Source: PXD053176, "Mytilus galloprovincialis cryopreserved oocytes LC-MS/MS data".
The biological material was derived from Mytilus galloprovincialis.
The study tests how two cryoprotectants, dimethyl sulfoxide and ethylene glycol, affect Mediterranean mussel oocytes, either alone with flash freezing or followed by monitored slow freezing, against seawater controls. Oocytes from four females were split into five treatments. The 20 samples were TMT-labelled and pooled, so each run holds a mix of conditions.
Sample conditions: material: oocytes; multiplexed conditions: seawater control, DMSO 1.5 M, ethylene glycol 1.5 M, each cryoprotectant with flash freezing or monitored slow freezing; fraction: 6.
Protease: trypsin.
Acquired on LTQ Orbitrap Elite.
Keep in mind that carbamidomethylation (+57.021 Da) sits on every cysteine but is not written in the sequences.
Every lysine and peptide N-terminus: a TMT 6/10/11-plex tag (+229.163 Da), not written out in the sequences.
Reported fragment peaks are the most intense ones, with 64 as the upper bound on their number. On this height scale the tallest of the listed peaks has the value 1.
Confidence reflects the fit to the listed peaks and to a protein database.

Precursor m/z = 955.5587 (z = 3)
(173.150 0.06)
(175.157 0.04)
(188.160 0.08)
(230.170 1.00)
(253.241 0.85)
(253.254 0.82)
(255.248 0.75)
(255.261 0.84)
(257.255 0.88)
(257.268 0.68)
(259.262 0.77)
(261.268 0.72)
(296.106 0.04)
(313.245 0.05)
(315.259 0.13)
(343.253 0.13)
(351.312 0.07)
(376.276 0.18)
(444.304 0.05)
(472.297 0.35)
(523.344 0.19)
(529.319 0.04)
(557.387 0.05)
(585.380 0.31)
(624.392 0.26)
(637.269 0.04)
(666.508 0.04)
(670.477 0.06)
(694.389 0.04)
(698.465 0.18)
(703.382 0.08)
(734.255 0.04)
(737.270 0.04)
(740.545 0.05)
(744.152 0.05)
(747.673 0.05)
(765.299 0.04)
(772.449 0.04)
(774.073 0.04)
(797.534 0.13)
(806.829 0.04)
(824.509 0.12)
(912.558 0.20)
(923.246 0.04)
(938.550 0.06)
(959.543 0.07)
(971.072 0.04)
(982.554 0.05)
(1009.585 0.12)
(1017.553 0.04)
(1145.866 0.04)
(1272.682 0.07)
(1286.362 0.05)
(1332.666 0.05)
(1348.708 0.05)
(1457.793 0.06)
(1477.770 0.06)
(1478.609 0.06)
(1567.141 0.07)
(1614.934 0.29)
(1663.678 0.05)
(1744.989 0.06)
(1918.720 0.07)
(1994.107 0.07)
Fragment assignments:
- 376.276: y1
- 523.344: y2
- 624.392: y3
- 824.509: y5
- 938.550: y6
- 1009.585: y7
- 343.253: b1
- 472.297: b2
- 585.380: b3
- 698.465: b4
- 797.534: b5
- 912.558: b6
- 1614.934: b10
- 1477.770: y11-NH3
- 315.259: a1
- 444.304: a2
- 557.387: a3
- 703.382: int. DKTE
- 230.170: whole tag
Match: LELLVDKTEDLQANSITFK
ID confidence: 99%
Not ruled out: none close
Calculated mass: 2863.6515 Da; Precursor error: +1.0 ppm; Intensity explained: 32%; Bond coverage: 13 of 18; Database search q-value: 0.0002; Precursor neutral mass: 2863.654 Da